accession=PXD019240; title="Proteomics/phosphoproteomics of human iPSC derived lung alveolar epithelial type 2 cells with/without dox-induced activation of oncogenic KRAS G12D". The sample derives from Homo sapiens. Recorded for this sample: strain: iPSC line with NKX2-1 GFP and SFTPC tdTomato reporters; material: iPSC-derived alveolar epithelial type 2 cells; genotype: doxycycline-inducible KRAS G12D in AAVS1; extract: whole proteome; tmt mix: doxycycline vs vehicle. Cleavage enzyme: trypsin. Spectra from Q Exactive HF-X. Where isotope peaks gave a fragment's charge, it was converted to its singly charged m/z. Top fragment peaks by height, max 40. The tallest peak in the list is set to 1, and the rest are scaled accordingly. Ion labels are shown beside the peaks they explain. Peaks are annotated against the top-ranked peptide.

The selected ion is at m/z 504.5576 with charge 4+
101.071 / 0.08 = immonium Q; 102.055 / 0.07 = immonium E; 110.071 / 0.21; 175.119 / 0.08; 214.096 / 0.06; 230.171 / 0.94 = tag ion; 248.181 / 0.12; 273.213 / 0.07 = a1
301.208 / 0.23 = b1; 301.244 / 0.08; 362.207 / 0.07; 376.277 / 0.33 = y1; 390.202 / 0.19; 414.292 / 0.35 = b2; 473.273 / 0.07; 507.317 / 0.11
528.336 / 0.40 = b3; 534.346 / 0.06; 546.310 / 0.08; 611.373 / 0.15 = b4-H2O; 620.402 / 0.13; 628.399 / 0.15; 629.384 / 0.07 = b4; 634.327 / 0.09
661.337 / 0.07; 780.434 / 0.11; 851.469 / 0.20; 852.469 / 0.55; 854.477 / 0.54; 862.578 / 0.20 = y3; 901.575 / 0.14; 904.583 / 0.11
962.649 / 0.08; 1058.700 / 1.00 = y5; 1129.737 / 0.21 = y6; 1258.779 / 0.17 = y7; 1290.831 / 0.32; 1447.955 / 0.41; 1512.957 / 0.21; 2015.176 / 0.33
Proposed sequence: [+229.1629]-AINTQEAPVK[+229.1629]EK[+229.1629]
Est. probability: 99%
Modifications: a TMT 6/10/11-plex tag on the N-terminus, a TMT 6/10/11-plex tag on K10 and a TMT 6/10/11-plex tag on K12; Calculated monoisotopic mass: 2014.2031 Da; Precursor error: -0.9 ppm; Source protein: Huntingtin-interacting protein 1-related protein (HIP1R, O75146)